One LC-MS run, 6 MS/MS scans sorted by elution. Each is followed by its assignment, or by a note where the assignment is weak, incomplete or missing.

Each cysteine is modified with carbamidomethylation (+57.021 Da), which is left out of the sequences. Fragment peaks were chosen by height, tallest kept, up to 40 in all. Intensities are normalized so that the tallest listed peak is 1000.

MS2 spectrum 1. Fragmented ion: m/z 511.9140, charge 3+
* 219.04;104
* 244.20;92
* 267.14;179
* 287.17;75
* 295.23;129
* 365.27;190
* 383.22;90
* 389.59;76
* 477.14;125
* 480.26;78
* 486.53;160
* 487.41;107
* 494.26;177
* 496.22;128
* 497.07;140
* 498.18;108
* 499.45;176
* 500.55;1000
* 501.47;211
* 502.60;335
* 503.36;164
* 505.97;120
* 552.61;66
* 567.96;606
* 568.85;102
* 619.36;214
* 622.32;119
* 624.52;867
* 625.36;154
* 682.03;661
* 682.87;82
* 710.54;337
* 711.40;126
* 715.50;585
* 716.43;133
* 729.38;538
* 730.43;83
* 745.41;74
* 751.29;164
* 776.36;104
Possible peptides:
1. NGDLDPNAVQHEPK | 90%
Precursor mass error: -1.1 ppm | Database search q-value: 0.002 | Neutral mass: 1532.720 Da
Explained peaks: 244.20: y2, 567.96: y10++, 624.52: y11++, 682.03: y12++, 710.54: y13++, 287.17: b3, 383.22: b4-NH3, 505.97: p-H2O+++

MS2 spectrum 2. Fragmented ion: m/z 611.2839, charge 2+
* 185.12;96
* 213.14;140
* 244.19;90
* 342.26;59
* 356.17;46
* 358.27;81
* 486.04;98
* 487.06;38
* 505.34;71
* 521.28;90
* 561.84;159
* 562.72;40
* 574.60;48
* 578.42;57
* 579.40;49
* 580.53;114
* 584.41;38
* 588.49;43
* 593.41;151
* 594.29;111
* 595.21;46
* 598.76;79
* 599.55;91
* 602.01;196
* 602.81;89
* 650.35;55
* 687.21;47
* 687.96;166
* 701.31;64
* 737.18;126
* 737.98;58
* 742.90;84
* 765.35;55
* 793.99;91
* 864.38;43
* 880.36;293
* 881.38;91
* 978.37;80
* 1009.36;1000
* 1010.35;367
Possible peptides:
1. VIEDDEYNPK | 99%
Precursor mass error: -2.3 ppm | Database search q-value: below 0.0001 | Neutral mass: 1220.553 Da
Explained peaks: 244.19: y2, 358.27: y3, 521.28: y4, 650.35: y5, 765.35: y6, 880.36: y7, 1009.36: y8, 505.34: y8++, 561.84: y9++, 213.14: b2, 342.26: b3, 701.31: b6, 864.38: b7, 978.37: b8, 185.12: a2, 881.38: y7 M+1, 1010.35: y8 M+1

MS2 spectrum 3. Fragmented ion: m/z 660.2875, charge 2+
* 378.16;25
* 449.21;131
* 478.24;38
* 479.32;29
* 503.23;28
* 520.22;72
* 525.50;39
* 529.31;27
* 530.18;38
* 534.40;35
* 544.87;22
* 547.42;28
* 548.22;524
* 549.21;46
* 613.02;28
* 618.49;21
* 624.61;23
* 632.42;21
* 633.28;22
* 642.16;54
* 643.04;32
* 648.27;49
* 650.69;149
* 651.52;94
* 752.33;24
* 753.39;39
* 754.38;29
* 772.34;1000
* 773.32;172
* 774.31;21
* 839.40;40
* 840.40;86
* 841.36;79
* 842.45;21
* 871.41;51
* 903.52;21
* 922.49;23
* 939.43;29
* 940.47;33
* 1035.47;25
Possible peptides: no reliable match
Neutral mass: 1318.560 Da

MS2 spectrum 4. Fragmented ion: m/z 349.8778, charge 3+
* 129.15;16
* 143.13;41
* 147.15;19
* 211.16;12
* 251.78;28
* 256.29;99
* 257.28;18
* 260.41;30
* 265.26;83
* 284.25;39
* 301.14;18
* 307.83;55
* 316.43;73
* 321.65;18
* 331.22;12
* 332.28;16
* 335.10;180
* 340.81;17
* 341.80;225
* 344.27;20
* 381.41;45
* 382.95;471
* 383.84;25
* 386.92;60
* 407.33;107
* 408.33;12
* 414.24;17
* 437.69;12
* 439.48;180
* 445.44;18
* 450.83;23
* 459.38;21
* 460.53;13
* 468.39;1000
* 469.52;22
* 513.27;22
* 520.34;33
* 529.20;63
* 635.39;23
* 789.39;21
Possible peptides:
1. KQNRLM[+15.9949]IK with an M+1 precursor | 80%
Neutral mass: 1046.612 Da (M+1 peak)
Explained peaks: 260.41: y2, 407.33: y3, 520.34: y4, 408.33: y3 M+1

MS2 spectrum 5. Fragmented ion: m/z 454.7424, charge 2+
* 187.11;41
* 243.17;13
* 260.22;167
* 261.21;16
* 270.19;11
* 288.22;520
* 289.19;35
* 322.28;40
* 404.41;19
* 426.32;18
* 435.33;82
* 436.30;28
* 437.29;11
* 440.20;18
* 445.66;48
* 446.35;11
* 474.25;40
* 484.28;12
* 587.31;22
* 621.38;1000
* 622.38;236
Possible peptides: none found
Neutral mass: 907.470 Da

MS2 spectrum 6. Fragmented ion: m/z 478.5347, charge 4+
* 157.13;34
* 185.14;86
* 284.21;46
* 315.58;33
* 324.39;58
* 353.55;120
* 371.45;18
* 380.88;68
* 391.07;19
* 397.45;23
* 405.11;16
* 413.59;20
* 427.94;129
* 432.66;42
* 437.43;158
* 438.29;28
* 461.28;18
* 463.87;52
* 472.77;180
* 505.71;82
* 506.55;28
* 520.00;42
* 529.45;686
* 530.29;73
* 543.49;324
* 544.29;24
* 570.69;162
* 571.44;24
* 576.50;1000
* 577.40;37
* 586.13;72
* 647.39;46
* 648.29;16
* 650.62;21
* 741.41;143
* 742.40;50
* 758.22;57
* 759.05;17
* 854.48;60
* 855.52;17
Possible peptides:
1. ALVLTNELLALLPHHTR | 99%
Precursor mass error: -0.2 ppm | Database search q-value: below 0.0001 | Neutral mass: 1910.110 Da
Explained peaks: 647.39: y5, 324.39: y5++, 380.88: y6++, 437.43: y7++, 472.77: y8++, 529.45: y9++, 353.55: y9+++, 586.13: y10++, 650.62: y11++, 758.22: y13++, 505.71: y13+++, 543.49: y14+++, 185.14: b2, 284.21: b3, 741.41: b7, 854.48: b8, 427.94: b8++, 520.00: b10++, 576.50: b11++, 463.87: y8-H2O++, 570.69: y15-H2O+++ or y15-NH3+++, 648.29: y5 M+1

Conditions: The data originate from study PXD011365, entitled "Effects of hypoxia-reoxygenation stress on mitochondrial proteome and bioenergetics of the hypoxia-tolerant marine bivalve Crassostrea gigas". This one is from Magallana gigas. The study asks how hypoxia-reoxygenation stress changes mitochondrial function and the mitochondrial proteome and phosphoproteome of the hypoxia-tolerant Pacific oyster. Gill mitochondria from oysters exposed to normoxia (control), 24 h hypoxia, or hypoxia followed by 1 h reoxygenation were analysed. Total mitochondrial proteome (n=3 per condition) and phosphoprotein-enriched fractions (n=5 per condition) were measured. Recorded for this sample: material: gill mitochondria; extract: phosphoprotein-enriched mitochondrial proteins. Digestion protease: trypsin. Fragmentation used: CID. Low-resolution MS/MS; allow 0.5 m/z on fragment masses.